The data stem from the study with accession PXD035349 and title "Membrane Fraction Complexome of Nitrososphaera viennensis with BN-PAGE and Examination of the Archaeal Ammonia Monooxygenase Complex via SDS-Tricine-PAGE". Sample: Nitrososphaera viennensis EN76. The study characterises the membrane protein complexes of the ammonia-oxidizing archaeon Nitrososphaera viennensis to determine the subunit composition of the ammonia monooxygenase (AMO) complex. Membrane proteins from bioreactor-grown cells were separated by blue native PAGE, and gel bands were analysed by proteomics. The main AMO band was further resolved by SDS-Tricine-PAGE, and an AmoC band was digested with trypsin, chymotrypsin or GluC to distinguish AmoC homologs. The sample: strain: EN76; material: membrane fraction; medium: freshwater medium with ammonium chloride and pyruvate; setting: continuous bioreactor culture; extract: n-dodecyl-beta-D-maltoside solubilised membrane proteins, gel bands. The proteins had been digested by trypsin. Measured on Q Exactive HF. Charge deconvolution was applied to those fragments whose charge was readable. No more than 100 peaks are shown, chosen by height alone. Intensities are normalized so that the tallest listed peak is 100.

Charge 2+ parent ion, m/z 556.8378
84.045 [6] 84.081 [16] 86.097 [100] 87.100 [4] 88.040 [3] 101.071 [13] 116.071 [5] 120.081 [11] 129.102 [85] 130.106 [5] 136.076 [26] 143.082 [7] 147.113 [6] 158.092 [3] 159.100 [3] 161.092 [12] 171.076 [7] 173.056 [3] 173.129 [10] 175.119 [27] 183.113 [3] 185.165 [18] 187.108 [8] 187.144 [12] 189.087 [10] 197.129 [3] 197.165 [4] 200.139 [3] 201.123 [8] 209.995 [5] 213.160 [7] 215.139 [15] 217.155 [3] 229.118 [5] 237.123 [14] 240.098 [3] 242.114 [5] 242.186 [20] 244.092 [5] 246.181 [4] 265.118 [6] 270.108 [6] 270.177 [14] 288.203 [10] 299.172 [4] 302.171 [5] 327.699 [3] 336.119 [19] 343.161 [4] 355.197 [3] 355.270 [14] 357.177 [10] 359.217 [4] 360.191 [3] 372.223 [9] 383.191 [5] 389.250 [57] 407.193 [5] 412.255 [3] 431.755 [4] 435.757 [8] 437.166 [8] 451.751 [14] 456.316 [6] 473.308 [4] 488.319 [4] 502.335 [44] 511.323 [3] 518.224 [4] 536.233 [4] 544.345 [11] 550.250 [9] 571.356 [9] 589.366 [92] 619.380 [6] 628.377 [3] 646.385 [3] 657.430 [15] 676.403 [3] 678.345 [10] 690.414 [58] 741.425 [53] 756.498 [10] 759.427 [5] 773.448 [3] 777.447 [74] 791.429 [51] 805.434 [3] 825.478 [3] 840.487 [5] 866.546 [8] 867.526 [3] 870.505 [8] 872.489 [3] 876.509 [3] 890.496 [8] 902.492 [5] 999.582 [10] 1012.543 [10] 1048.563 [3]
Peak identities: y1 = 147.113; y2 = 246.181; y4 = 473.308; y5 = 544.345; y6 = 657.430; y7 = 756.498; y9 = 999.582; b2 = 229.118; b3 = 357.177; y1-H2O = 129.102; y8-NH3 = 867.526; a2 = 201.123; imm Q-NH3 = 84.045; imm K-NH3 = 84.081; imm L/I = 86.097; imm D = 88.040; imm Q = 101.071; imm L/I isotope = 87.100; y1-H2O isotope = 130.106
Suggested sequence: IDQVIANLVK 90%
Modifications: none
Formula: C50H89N13O15
Monoisotopic mass: 1111.6601 Da
Explained intensity: 25%
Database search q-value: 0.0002
Protein's organism: Nitrososphaera viennensis
Precursor neutral mass: 1111.661 Da